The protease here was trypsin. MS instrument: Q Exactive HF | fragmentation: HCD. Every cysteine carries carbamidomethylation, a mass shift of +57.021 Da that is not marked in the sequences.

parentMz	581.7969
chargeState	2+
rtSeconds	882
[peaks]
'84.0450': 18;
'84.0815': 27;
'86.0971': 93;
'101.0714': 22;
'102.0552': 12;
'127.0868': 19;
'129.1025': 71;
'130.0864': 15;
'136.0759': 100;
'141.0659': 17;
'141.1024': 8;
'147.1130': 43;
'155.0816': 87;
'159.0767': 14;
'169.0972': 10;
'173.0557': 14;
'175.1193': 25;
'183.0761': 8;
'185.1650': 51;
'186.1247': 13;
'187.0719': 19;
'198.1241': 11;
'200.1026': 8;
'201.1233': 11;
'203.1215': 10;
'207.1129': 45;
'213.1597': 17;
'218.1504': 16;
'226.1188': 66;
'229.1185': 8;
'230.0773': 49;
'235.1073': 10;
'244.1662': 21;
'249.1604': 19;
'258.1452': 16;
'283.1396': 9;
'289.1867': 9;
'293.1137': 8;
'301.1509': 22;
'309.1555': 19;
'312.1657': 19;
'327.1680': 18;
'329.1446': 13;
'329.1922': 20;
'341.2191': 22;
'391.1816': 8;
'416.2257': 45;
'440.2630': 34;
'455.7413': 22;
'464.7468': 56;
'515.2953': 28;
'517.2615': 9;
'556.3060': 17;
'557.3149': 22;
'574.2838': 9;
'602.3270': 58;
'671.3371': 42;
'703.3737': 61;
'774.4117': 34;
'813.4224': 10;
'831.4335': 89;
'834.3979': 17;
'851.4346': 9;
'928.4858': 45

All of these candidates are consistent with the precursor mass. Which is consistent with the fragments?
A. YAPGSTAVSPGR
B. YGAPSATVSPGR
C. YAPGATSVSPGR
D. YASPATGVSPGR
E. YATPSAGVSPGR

C, which is YAPGATSVSPGR. Per candidate, the matched b and y ions number 10 for A, 6 for B, 12 for C, 8 for D and 8 for E.

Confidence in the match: 99%
Identified fragments: Imm-Y (136.08), y1 (175.12), a2 (207.11), internal APG (226.12), b2 (235.11), y3-NH3 (312.17), internal PGAT (327.17), y3 (329.19), y4 (416.23), y10-H2O²⁺ (455.74), y10²⁺ (464.75), y5 (515.30), y6 (602.33), y7 (703.37), y8 (774.41), y9-H2O (813.42), y9 (831.43), b9 (834.40), y10 (928.49)